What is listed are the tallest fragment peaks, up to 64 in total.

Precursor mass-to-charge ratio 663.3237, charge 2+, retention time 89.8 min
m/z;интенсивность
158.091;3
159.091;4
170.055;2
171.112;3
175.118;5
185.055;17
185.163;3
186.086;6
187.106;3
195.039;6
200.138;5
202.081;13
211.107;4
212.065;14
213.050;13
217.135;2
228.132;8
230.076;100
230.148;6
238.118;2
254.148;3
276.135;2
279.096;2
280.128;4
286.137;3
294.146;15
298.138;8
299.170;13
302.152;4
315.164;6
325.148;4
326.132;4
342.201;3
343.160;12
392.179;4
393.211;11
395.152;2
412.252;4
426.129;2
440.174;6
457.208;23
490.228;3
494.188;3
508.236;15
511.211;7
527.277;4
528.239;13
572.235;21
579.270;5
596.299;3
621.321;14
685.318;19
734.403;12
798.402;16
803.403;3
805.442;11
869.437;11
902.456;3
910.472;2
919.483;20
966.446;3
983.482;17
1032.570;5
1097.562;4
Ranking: no peptide assigned
Neutral mass: 1324.633 Da

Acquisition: The peptides come from proteins digested with trypsin. Spectra from Q Exactive.